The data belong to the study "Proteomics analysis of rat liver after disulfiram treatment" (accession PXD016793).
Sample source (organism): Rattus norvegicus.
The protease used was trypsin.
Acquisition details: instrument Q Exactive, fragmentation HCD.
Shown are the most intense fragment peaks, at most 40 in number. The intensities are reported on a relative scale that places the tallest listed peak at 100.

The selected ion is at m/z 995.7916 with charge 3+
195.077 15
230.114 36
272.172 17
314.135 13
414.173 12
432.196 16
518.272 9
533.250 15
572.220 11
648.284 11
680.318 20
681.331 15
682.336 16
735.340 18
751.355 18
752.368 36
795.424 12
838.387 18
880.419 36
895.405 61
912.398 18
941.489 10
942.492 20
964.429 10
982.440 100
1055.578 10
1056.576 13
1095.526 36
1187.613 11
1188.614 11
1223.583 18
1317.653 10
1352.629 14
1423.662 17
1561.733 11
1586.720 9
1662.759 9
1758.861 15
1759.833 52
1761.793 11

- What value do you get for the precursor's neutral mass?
  By the relation M = (m/z − 1.00728) × 3, M is 2984.353 Da.

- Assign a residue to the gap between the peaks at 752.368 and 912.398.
  A gap of 160.030 fits cysteine (C) with carbamidomethylation, residue mass 160.031.

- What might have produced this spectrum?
  GQNNPQIC(cam)PYNLYAEQLSGSAFTC(cam)PR
Match confidence: 99%

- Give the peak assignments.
  - 272.172: y(2) +PR
- 533.250: y(4) +TC(cam)
- 680.318: y(5) +F
- 751.355: y(6) +A
- 838.387: y(7) +S
- 895.405: y(8) +G
- 982.440: y(9) +S
- 1095.526: y(10) +L
- 1223.583: y(11) +Q
- 1352.629: y(12) +E
- 1423.662: y(13) +A
- 1586.720: y(14) +Y
- 414.173: b(4)
- 752.368: b(7) +PQI
- 912.398: b(8) +C(cam)
- 964.429: y(9)-H2O
- 735.340: b(7)-NH3

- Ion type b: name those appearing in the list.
  b4, b7 and b8.

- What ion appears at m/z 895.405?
  m/z 895.405, ion y(8), the last 8 residues (GSAFTCPR), charge 1+.